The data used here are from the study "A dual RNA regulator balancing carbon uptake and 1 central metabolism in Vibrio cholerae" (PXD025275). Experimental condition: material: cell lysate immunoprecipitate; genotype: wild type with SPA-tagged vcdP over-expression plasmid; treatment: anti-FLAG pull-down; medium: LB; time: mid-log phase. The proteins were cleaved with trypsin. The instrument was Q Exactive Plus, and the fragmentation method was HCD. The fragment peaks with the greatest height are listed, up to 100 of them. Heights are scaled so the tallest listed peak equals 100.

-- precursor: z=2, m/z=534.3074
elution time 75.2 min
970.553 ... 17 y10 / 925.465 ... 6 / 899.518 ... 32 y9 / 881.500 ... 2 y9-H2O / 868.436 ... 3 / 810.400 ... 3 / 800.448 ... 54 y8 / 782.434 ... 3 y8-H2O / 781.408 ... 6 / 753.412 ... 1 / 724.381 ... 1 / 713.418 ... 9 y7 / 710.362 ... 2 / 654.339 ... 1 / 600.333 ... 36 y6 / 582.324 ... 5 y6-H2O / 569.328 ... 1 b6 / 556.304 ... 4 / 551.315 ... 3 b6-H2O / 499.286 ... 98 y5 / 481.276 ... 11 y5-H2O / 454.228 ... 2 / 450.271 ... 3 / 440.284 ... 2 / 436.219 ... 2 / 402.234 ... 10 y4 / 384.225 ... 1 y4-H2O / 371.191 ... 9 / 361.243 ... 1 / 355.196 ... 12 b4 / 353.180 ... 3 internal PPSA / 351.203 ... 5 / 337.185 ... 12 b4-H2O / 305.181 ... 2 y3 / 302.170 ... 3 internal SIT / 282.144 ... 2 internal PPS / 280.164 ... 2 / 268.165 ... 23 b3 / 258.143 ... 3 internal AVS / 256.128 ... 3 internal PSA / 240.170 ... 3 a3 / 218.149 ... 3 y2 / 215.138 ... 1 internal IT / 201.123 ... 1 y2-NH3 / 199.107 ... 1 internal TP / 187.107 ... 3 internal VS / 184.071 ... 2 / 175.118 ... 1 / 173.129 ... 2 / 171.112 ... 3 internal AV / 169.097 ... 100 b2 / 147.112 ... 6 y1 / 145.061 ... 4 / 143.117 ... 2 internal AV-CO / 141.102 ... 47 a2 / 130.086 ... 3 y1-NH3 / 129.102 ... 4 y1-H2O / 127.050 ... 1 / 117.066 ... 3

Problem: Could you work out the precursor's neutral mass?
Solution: It is 1066.600 Da, since (m/z − 1.00728) × 2 gives that value.

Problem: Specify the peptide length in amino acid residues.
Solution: 11 amino acid residues.

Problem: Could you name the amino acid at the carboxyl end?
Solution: Lysine, symbol K.

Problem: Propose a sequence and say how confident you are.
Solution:
#1 PAVSITPPSAK (confidence 0.99)

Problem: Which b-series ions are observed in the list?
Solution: b2, b3, b4 and b6.

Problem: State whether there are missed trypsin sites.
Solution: Zero missed sites.

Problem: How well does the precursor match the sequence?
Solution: Calculated m/z: 534.3084; error: -1.9 ppm.